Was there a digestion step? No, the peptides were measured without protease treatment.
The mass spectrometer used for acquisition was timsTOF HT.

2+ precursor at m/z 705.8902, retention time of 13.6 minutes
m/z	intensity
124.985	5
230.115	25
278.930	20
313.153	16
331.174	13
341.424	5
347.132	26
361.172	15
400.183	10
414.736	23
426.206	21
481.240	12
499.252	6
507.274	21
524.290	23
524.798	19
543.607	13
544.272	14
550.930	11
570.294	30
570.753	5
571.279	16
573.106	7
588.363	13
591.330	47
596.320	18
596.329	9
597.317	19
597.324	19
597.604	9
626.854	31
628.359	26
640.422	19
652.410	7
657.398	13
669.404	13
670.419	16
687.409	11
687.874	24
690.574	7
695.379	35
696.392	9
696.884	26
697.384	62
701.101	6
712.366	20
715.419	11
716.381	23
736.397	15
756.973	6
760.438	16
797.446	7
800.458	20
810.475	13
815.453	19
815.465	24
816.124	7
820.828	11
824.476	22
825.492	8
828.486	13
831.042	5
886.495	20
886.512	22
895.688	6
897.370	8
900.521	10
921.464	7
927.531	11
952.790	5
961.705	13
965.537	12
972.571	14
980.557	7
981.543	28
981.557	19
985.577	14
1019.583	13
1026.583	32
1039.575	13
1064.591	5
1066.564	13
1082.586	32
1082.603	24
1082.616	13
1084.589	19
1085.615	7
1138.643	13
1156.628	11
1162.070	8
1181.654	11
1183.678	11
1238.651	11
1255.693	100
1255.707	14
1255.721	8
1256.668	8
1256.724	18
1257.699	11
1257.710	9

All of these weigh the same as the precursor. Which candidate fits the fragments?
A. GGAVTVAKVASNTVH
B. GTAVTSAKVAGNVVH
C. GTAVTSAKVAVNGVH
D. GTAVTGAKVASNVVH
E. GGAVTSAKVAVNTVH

Answer: C, GTAVTSAKVAVNGVH. Count the b and y ions that match: 3 for A, 14 for B, 16 for C, 9 for D and 4 for E.

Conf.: very high
Peaks accounted for:
- b3, 230.115
- y4, 426.206
- b6-18, 499.252
- b7-18, 570.294
- y12^2+, 591.330
- y6, 596.320
- y13^2+, 626.854
- b14^2+, 628.359
- y7, 695.379
- parent-18^2+, 696.884
- parent-17^2+, 697.384
- b8, 716.381
- b9-18, 797.446
- b9, 815.465
- b10, 886.495
- y10, 981.543
- b11, 985.577
- y11-18, 1064.591
- b12-17, 1082.586
- y11, 1082.603
- b13-18, 1138.643
- b13, 1156.628
- y12, 1181.654
- b14-17, 1238.651
- b14, 1255.707